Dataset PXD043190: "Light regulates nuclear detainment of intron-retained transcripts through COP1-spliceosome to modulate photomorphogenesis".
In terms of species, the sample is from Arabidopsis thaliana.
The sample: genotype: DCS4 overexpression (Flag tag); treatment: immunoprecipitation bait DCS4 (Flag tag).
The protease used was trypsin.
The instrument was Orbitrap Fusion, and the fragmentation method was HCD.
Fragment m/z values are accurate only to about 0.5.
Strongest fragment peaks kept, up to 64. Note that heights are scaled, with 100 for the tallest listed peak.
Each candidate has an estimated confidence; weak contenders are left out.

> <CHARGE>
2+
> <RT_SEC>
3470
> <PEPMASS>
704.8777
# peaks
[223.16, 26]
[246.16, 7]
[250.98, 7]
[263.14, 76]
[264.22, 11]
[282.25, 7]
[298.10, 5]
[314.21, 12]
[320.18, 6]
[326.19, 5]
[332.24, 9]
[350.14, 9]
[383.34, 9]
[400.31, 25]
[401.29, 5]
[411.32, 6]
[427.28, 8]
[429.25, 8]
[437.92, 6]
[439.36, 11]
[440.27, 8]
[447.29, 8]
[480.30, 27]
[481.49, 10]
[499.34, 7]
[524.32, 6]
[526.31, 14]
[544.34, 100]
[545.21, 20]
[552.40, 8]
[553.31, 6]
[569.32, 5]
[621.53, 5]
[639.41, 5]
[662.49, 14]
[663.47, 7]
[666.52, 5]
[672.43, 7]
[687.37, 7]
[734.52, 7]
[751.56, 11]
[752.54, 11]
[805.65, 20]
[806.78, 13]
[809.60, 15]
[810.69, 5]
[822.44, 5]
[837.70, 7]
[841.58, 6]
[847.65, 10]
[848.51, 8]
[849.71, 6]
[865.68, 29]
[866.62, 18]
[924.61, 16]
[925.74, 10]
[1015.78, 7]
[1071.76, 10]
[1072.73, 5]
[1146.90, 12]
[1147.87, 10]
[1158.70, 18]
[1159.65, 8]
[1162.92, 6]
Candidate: AKNPLDLLPPSPM(ox)
Conf.: confident, 99%
Modifications: oxidation on M13
Molecular formula: C63H105N15O19S
Precursor error: -1.7 ppm
Intensity explained: 48%
Cleavages seen: 8 of 12
Residues whose order the peaks leave open: A1-N3, D6-L7, P12-M13
Matched peaks: 263.14 = y2; 350.14 = y3; 447.29 = y4; 544.34 = y5; 314.21 = b3; 411.32 = b4; 524.32 = b5; 752.54 = b7; 865.68 = b8; 1146.90 = b11; 332.24 = y3-H2O; 429.25 = y4-H2O; 526.31 = y5-H2O; 621.53 = b6-H2O; 734.52 = b7-H2O; 847.65 = b8-H2O; 383.34 = a4; 837.70 = a8; 545.21 = y5+i; 866.62 = b8+i; 1147.87 = b11+i